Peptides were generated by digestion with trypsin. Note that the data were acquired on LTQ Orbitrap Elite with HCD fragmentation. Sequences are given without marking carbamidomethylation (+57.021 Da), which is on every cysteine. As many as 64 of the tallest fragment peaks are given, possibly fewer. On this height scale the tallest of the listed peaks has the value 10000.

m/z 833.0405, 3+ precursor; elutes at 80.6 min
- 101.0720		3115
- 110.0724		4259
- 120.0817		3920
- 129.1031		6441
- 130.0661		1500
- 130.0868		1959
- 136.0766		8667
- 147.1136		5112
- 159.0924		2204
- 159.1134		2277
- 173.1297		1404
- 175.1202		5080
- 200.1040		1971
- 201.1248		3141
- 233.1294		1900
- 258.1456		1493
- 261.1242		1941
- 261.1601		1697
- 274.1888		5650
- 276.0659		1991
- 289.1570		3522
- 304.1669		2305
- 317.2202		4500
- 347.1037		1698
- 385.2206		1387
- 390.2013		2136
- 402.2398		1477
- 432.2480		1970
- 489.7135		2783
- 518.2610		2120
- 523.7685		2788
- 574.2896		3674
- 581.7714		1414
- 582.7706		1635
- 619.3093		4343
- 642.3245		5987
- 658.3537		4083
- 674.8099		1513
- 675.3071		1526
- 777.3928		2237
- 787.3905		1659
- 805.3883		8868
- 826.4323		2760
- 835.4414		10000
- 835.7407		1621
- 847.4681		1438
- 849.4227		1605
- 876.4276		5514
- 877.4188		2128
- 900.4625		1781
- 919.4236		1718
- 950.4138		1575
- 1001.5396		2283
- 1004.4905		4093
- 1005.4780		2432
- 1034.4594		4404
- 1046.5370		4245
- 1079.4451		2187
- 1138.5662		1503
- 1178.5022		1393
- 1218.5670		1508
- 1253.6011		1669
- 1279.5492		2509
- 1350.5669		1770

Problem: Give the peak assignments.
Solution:
imm Q	101.0720
y1-H2O	129.1031
y2-NH3++	130.0661
y1-NH3	130.0868
imm Y	136.0766
y1	147.1136
imm W	159.0924
y2-H2O	258.1456
internal CDA	347.1037
b3	385.2206
y3	390.2013
y4	518.2610
y5	619.3093
b5	642.3245
a6	777.3928
b6	805.3883
b7	876.4276
y7	919.4236
b8	1004.4905
y8	1034.4594
y10	1218.5670
b10	1279.5492
b11	1350.5669

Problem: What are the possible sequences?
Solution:
- RIDEQYAQCDALDNWTQNEK: confident

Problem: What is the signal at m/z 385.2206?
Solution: The ion at m/z 385.2206 is b3, corresponding to the first 3 residues (RID), charge 1+.